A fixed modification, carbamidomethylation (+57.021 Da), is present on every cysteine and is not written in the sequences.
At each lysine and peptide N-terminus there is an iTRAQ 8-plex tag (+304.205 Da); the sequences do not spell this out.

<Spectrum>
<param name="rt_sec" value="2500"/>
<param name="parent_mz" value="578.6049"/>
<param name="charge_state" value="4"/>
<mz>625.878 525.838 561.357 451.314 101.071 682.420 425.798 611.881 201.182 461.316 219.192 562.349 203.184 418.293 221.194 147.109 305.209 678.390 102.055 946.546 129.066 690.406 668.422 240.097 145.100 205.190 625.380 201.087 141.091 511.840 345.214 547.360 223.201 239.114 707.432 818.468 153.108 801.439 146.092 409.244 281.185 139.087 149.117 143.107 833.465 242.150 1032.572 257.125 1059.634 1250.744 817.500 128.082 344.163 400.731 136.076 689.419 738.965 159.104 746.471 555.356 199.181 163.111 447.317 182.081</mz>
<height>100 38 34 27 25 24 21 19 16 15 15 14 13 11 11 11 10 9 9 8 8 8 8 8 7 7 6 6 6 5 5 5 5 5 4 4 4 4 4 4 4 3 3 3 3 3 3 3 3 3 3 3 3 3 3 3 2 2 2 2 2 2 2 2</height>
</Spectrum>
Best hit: LKAEAELLQQQK
How sure: 99%
Could also be: nothing close
Chemical formula: C82[13C]21H179N26[15N]3O29; Calculated monoisotopic mass: 2310.4039 Da; Precursor mass error: -5.8 ppm; Intensity explained: 60%; Bond coverage: 10 of 11; Species: Capra hircus; Order not shown by the fragments: none
Marked peaks: y1+ at 451.31 | y3+ at 707.43 | b1+ at 418.29 | b2++ at 425.80 | b3++ at 461.32 | b4++ at 525.84 | b5++ at 561.36 | b6+ at 1250.74 | b6++ at 625.88 | b7++ at 682.42 | b8++ at 738.97 | y2-NH3+ at 562.35 | y3-H2O+ at 689.42 | y3-NH3+ at 690.41 | y4-NH3+ at 818.47 | internal-AE at 201.09 | internal-LQ at 242.15 | internal-QQ at 257.13 | imm Q at 101.07 | imm E at 102.06 | tag ion at 305.21

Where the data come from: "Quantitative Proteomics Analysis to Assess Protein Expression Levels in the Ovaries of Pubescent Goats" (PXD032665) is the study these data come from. This one is from Capra hircus. Conditions of this sample: strain: Anhui white goat; material: ovary; itraq mix: prepubertal and pubertal ovaries. Enzyme: trypsin. Instrument | Q Exactive HF.